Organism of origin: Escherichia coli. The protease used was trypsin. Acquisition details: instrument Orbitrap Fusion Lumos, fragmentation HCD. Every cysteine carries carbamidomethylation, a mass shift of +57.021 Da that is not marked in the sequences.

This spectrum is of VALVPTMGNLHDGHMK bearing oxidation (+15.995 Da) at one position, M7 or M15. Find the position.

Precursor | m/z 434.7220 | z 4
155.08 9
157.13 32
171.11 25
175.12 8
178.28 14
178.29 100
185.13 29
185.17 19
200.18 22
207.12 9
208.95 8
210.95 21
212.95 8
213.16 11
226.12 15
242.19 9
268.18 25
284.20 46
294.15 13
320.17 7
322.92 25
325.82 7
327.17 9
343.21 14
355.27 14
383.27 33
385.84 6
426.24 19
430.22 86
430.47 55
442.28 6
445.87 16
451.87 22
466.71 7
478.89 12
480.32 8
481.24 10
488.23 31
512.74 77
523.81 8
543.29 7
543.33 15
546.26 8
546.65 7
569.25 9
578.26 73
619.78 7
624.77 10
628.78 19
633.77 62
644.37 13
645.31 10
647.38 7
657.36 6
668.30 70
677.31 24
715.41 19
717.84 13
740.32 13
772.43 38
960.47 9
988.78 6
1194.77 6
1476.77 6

Site = M15; peptide = VALVPTMGNLHDGHM(ox)K. The site that agrees with y2 at 294.15, y4 at 488.23 and y9 2+ at 512.74 is M15 and not M7.

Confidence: 99%
Marked peaks: 157.13 = internal AL-CO, 171.11 = b2, 185.13 = internal AL, 185.17 = internal LV-CO, 213.16 = internal LV, 284.20 = b3, 294.15 = y2, 355.27 = a4, 383.27 = b4, 385.84 = y10 3+, 430.22 = precursor-H2O 4+, 430.47 = precursor-NH3 4+, 451.87 = y12 3+, 480.32 = b5, 488.23 = y4, 512.74 = y9 2+, 546.26 = y10-CH4SO 2+, 569.25 = y10-H2O 2+, 578.26 = y10 2+, 619.78 = y11-H2O 2+, 628.78 = y11 2+, 645.31 = y12-CH4SO 2+, 668.30 = y12-H2O 2+, 677.31 = y12 2+, 717.84 = y13-H2O 2+, 740.32 = y6, 960.47 = y9-CH4SO